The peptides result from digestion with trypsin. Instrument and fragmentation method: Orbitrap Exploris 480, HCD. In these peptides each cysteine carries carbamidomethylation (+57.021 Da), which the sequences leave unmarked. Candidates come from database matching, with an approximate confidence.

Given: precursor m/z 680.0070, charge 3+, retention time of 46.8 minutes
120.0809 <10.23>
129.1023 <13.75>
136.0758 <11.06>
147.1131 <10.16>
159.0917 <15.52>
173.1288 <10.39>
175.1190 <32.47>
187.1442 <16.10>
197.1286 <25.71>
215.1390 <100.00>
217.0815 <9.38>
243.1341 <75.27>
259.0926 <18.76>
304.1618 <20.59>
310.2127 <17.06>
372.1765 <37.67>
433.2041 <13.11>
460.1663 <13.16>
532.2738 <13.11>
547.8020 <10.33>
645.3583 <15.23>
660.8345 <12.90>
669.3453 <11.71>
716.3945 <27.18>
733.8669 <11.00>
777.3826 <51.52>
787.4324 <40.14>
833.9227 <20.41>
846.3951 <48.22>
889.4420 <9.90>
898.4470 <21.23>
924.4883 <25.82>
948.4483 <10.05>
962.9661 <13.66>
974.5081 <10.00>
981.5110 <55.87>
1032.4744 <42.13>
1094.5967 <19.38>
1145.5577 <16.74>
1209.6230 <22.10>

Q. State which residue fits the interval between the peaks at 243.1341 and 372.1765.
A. Gap of 129.0424 observed, consistent with residue mass 129.0426 for glutamate (E).

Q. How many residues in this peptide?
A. The peptide is 18 residues long.

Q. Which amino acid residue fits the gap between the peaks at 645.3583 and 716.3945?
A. It works out to 71.0362, which fits alanine (A) (residue mass 71.0371).

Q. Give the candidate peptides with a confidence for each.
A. IEEISEQDLGHAALVEER - confident, 99%

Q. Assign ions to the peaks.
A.
| m/z | ion |
|---|---|
| 175.1190 | y1+ |
| 215.1390 | a2+ |
| 217.0815 | int. SE |
| 243.1341 | b2+ |
| 259.0926 | int. EE |
| 304.1618 | y2+ |
| 372.1765 | b3+ |
| 433.2041 | y3+ |
| 460.1663 | int. SEQD |
| 532.2738 | y4+ |
| 547.8020 | y10++ |
| 645.3583 | y5+ |
| 660.8345 | y12-NH3++ |
| 669.3453 | y12++ |
| 716.3945 | y6+ |
| 733.8669 | y13++ |
| 777.3826 | y14++ |
| 787.4324 | y7+ |
| 833.9227 | y15++ |
| 889.4420 | y16-H2O++ |
| 898.4470 | y16++ |
| 924.4883 | y8+ |
| 962.9661 | y17++ |
| 981.5110 | y9+ |
| 1094.5967 | y10+ |
| 1209.6230 | y11+ |

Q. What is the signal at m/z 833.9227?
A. m/z 833.9227 = y15++; the last 15 residues (ISEQDLGHAALVEER), charge 2+.